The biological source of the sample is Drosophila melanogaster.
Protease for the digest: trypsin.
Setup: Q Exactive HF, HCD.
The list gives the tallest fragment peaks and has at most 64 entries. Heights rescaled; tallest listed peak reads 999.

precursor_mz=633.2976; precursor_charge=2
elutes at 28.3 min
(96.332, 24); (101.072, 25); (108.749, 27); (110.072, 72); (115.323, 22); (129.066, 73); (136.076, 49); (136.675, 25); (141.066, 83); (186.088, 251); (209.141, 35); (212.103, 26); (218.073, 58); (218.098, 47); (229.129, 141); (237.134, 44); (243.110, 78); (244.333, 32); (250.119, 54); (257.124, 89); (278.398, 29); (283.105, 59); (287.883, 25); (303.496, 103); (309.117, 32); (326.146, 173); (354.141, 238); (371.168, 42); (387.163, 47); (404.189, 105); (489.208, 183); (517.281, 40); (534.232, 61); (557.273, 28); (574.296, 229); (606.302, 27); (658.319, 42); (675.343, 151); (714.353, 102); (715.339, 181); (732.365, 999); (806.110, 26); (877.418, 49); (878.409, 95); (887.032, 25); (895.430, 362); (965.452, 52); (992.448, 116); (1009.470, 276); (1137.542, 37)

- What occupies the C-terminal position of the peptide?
  N, that is, asparagine.

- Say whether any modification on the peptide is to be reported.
  The answer is no.

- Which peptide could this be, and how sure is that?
  AGGANYGTGIRDN (prob. 0.99)

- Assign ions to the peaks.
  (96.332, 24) none; (101.072, 25) a_2; (108.749, 27) none; (110.072, 72) none; (115.323, 22) none; (129.066, 73) b_2; (136.076, 49) imm(Y); (136.675, 25) none; (141.066, 83) none; (186.088, 251) b_3; (209.141, 35) none; (212.103, 26) none; (218.073, 58) none; (218.098, 47) none; (229.129, 141) a_4; (237.134, 44) none; (243.110, 78) internal GAN; (244.333, 32) none; (250.119, 54) none; (257.124, 89) b_4; (278.398, 29) none; (283.105, 59) none; (287.883, 25) none; (303.496, 103) none; (309.117, 32) none; (326.146, 173) none; (354.141, 238) b_5-NH3; (371.168, 42) b_5; (387.163, 47) y_3-NH3; (404.189, 105) y_3; (489.208, 183) none; (517.281, 40) y_4; (534.232, 61) b_6; (557.273, 28) y_5-NH3; (574.296, 229) y_5; (606.302, 27) none; (658.319, 42) y_6-NH3; (675.343, 151) y_6; (714.353, 102) y_7-H2O; (715.339, 181) y_7-NH3; (732.365, 999) y_7; (806.110, 26) none; (877.418, 49) y_8-H2O; (878.409, 95) y_8-NH3; (887.032, 25) none; (895.430, 362) y_8; (965.452, 52) none; (992.448, 116) y_9-NH3; (1009.470, 276) y_9; (1137.542, 37) y_11

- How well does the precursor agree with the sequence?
  Theoretical m/z = 633.2971, thus error = +0.8 ppm.

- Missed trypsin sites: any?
  No cut occurred after R11, so the count is 1.

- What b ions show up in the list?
  b2, b3, b4, b5 and b6.

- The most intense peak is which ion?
  The peak at m/z 732.365 belongs to y_7, i.e. the last 7 residues (GTGIRDN), charge 1+.